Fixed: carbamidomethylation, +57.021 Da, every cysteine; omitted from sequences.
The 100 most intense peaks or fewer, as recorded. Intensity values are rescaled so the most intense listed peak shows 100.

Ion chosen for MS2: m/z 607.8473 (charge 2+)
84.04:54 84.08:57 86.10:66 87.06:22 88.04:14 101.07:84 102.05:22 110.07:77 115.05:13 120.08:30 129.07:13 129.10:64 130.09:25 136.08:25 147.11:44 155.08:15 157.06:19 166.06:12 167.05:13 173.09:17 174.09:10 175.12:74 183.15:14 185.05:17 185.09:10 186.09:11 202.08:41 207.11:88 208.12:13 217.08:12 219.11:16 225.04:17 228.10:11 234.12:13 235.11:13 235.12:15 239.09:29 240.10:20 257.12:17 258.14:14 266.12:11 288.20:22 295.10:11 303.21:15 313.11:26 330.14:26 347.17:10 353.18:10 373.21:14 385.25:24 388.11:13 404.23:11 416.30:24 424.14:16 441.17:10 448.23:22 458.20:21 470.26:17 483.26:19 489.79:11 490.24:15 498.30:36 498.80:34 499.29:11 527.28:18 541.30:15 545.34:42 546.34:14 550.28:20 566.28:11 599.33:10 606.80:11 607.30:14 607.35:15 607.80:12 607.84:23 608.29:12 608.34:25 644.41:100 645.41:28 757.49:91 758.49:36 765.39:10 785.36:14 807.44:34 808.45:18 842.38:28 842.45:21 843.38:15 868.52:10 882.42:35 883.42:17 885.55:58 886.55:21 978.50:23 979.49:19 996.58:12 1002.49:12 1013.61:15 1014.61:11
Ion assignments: y1 +R 175.12; y2 +K 303.21; y3 +I 416.30; y4 +E 545.34; y5 +V 644.41; y6 +I 757.49; y7 +Q 885.55; y8 +Q 1013.61; b2 +SN 202.08; b3 +Q 330.14; b4 +Q 458.20; y7-NH3 868.52; y8-NH3 996.58; y8-H2O^2 498.30; y8-NH3^2 498.80; b2-NH3 185.05; b3-NH3 313.11; b4-NH3 441.17; a2 174.09; parent-NH3^2 599.33; parent^2 607.84; int(QIVE) 470.26; immonium E-H2O 84.04; immonium K-NH3 84.08; immonium L/I 86.10; immonium N 87.06; immonium Q 101.07; immonium E 102.05; y8-NH3^2 isotope 499.29; y4 isotope 546.34; parent^2 isotope 608.34; y5 isotope 645.41; y6 isotope 758.49; y7 isotope 886.55; y8 isotope 1014.61
Likeliest peptide: SNQQIVEIKR
Assignment confidence: secure, 99%
Close rivals: none
PTMs: none
Calculated monoisotopic mass: 1213.6779 Da
Mass error: +1.8 ppm
Bonds covered: 8 of 9
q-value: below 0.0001
From protein: Annexin (LOC115592787, A0A671XRZ8)
Protein positions: 145-154
Observed mass: 1213.680 Da
Residues the ladder does not order: S1-N2

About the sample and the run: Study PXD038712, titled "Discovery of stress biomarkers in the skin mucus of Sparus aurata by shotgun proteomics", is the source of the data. The sample was prepared from Sparus aurata. Conditions of this sample: material: skin mucus; treatment: hypoxia. Digestion protease: trypsin. The mass spectrometer used for acquisition was Q Exactive.